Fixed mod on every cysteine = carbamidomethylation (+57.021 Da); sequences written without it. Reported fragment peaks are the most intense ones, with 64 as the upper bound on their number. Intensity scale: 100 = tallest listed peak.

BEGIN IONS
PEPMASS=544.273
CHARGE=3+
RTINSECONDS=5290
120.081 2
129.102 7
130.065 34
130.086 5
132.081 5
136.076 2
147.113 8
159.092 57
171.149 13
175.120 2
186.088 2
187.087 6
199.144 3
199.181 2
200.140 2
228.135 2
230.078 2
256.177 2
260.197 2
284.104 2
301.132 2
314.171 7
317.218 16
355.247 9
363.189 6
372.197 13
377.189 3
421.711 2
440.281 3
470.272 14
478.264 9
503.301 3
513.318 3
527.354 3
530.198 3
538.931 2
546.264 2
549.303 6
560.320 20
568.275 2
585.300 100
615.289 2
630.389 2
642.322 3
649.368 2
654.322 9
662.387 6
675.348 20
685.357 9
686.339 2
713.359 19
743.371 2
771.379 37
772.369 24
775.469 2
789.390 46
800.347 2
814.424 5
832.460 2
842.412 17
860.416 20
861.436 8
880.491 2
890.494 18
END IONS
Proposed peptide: RVVDDWANDGWGLK
Est. probability: 99%
Modified residues: none
Elemental formula: C73H107N21O22
Monoisotopic mass: 1629.7900 Da
Organism: Mus musculus
Order not shown by the fragments: R1-V2
Interpreted peaks: {"b5": 585.300, "immonium W": 159.092, "y7": 789.390, "b6": 771.379, "y7-NH3": 772.369, "y5": 560.320, "y6": 675.348, "b7": 842.412, "y3": 317.218, "b4": 470.272, "b3": 355.247, "y1": 147.113, "y1-H2O": 129.102, "a7": 814.424, "y1-NH3": 130.086, "b6-H2O++": 377.189, "y4": 503.301, "GWG internal": 301.132, "y2": 260.197, "b5-NH3": 568.275, "b2": 256.177, "ND internal": 230.078, "AN internal": 186.088, "b7++": 421.711, "b2-NH3++": 120.081}
Another precursor seems to contribute: VVDLLAPYAK (2+, m/z 544.82): b2 199.144, b3 314.171, y4 478.264, y5 549.303, y6 662.387, y7 775.469, y8 890.494

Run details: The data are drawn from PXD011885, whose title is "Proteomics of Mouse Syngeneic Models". The sample was taken from Mus musculus. Digestion: trypsin. Peptides were fragmented with HCD and the spectra were recorded on Q Exactive.